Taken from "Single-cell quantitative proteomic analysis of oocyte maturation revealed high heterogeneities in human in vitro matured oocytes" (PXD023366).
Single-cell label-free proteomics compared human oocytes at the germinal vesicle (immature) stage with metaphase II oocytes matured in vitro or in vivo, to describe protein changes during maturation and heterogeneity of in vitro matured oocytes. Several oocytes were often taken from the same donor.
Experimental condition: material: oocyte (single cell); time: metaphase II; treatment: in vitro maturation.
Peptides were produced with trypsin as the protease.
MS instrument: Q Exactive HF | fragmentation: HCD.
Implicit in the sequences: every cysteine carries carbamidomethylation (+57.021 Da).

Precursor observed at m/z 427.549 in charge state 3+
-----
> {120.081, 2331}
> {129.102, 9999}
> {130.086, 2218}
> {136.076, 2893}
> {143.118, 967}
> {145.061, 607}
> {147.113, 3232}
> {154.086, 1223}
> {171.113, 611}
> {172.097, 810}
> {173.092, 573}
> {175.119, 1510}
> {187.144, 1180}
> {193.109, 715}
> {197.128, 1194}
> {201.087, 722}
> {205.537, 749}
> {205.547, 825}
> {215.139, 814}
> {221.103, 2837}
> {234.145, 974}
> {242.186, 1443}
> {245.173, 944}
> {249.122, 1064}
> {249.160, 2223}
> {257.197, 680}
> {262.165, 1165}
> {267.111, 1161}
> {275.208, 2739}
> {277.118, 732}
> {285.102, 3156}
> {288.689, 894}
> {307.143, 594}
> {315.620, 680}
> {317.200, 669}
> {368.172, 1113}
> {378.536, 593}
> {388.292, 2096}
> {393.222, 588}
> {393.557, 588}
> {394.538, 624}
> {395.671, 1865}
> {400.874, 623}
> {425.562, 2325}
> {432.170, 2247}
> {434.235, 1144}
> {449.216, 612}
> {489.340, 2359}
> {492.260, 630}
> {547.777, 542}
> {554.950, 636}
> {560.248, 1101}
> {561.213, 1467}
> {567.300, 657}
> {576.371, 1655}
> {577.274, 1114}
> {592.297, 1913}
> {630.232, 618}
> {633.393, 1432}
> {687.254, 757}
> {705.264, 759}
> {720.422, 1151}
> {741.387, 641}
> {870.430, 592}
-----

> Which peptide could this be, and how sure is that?
1) M(ox)HFESGSTLKK	very strong

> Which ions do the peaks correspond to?
120.081: imm. F, 129.102: y1-H2O, 130.086: y1-NH3, 147.113: y1, 221.103: b2-CH4SO, 245.173: y4²⁺, 257.197: y2-H2O, 275.208: y2, 285.102: b2, 288.689: y5²⁺, 315.620: b5-H2O²⁺, 317.200: y6²⁺, 368.172: b3-CH4SO, 378.536: y10³⁺, 388.292: y3, 432.170: b3, 489.340: y4, 561.213: b4, 567.300: y10²⁺, 576.371: y5, 630.232: b5-H2O, 633.393: y6, 687.254: b6-H2O, 705.264: b6, 720.422: y7